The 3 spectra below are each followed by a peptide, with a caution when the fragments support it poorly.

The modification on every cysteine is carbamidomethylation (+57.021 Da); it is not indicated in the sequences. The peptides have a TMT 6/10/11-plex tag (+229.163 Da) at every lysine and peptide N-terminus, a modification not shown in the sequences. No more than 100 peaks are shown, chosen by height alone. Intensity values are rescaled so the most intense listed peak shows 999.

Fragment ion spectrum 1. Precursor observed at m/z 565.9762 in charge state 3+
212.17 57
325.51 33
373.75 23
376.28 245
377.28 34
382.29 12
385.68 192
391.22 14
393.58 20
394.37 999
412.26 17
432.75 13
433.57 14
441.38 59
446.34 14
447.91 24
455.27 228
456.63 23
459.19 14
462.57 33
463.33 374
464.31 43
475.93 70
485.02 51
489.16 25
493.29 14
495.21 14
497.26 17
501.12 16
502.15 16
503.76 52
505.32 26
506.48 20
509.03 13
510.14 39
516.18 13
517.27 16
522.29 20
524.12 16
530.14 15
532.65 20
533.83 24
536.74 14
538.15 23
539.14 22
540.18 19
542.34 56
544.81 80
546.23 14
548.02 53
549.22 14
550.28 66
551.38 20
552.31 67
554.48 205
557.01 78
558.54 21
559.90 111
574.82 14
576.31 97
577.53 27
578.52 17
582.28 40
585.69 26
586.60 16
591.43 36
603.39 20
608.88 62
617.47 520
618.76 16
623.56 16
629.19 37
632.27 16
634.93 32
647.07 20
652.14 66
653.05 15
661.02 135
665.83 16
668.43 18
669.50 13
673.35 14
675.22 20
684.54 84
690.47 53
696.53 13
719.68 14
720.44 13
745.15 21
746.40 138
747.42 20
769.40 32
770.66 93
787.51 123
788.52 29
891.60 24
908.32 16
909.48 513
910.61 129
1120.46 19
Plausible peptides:
#1 LCENYPNLSK, high, 99%
Bond coverage: 6 of 9
Organism: Saccharomyces cerevisiae
Annotated peaks: 376.28: y1, 377.28: y1 M+1, 385.68: y5-NH3 2+ or y5-H2O 2+, 394.37: y5 2+, 455.27: b5 2+, 463.33: y2, 464.31: y2 M+1, 475.93: y6 2+, 503.76: b6 2+, 559.90: parent-H2O 3+, 576.31: y3, 617.47: b8 2+, 661.02: b9 2+, 690.47: y4, 746.40: b4, 747.42: b4 M+1, 787.51: y5, 788.52: y5 M+1, 909.48: b5, 910.61: b5 M+1

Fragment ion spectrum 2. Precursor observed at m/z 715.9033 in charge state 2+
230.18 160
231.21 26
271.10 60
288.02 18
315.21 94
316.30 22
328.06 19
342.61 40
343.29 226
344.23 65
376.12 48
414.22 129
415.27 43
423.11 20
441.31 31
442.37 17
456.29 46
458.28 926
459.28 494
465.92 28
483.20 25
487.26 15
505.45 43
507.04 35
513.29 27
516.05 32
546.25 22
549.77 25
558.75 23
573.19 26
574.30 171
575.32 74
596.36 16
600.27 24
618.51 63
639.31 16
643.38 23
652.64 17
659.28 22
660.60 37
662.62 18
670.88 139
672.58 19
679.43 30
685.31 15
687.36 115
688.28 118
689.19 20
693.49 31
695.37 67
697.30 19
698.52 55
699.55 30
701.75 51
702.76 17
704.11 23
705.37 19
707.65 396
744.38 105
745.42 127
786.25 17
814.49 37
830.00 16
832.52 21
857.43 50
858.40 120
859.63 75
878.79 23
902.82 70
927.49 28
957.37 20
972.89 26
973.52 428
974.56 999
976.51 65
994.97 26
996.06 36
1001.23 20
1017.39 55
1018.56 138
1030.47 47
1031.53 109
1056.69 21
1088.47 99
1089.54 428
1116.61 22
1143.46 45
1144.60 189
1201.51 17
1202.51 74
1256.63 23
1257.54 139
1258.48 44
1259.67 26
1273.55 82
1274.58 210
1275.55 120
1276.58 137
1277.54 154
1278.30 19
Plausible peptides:
#1 LACLGNDGILR, high, 99%
Bond coverage: 7 of 10
Organism: Saccharomyces cerevisiae
Annotated peaks: 271.10: y2-NH3, 315.21: a1, 343.29: b1, 414.22: b2, 415.27: b2 M+1, 441.31: y4-NH3, 458.28: y4, 546.25: a3, 574.30: b3, 575.32: b3 M+1, 687.36: y6 or b4, 744.38: y7 or b5, 857.43: y8, 858.40: b6, 973.52: b7, 1030.47: b8, 1088.47: y10, 1256.63: b10

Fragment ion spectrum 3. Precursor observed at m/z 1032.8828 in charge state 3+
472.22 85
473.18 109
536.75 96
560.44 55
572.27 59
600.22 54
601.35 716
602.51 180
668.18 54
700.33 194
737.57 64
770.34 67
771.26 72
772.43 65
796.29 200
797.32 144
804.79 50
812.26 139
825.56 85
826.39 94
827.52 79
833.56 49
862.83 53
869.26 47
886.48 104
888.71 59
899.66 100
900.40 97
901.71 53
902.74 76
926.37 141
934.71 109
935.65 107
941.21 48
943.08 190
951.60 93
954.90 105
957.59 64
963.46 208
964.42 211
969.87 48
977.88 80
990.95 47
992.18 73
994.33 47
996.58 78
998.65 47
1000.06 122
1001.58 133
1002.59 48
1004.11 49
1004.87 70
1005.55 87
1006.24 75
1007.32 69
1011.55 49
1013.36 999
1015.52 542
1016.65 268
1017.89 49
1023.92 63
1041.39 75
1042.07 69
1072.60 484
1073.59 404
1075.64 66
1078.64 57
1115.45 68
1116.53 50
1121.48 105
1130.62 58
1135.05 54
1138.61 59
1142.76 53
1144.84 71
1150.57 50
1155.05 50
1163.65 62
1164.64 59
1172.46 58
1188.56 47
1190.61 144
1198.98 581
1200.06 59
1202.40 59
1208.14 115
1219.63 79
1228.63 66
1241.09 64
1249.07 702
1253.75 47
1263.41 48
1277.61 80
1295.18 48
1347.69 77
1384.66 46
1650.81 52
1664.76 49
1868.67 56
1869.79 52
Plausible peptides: no confident match

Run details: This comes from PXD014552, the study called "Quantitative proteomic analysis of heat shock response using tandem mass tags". The sample under study is from Saccharomyces cerevisiae. MS2 resolution: low (0.5 m/z tolerance).